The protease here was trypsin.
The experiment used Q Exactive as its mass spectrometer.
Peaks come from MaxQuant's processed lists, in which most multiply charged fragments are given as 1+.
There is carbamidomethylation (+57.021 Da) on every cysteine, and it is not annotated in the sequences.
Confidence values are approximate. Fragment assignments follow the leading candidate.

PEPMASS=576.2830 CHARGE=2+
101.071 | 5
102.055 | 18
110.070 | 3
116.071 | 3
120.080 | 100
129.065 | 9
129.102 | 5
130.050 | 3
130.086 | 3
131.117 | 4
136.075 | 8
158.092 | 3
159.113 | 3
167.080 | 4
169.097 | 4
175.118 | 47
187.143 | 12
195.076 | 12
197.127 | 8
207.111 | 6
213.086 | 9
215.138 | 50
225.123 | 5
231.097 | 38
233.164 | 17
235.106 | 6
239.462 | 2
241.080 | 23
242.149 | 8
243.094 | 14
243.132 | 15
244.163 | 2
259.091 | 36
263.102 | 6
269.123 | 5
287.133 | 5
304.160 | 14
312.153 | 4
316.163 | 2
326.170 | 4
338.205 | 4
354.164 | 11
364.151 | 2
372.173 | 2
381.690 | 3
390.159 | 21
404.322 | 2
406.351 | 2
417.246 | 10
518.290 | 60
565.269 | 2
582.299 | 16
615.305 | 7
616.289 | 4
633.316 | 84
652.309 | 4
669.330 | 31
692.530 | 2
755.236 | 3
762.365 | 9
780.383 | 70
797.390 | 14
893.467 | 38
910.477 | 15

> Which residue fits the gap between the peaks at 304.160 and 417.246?
Measured gap 113.086 versus residue mass 113.084: a match to leucine or isoleucine (L/I).

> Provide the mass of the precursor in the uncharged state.
Subtract 1.00728 from the m/z and multiply the result by 2: 1150.551 Da.

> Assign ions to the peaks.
{"F immonium": 120.080, "y5": 633.316, "y6": 780.383, "y4": 518.290, "internal TI": 215.138, "y1": 175.118, "y7": 893.467, "a2": 231.097, "b2": 259.091, "b2-H2O": 241.080, "a1": 102.055, "internal EL": 243.132, "y2": 304.160, "internal TI-CO": 187.143, "b3-H2O": 354.164, "y3": 417.246, "internal TI-H2O": 197.127, "y5-H2O": 615.305, "internal FD-CO": 235.106, "internal FD": 263.102, "y2-NH3": 287.133, "internal EL-H2O": 225.123, "y5-NH3": 616.289, "y1-NH3": 158.092, "y6-H2O++": 381.690, "b3": 372.173}

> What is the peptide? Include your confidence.
EELFDTIER (0.99)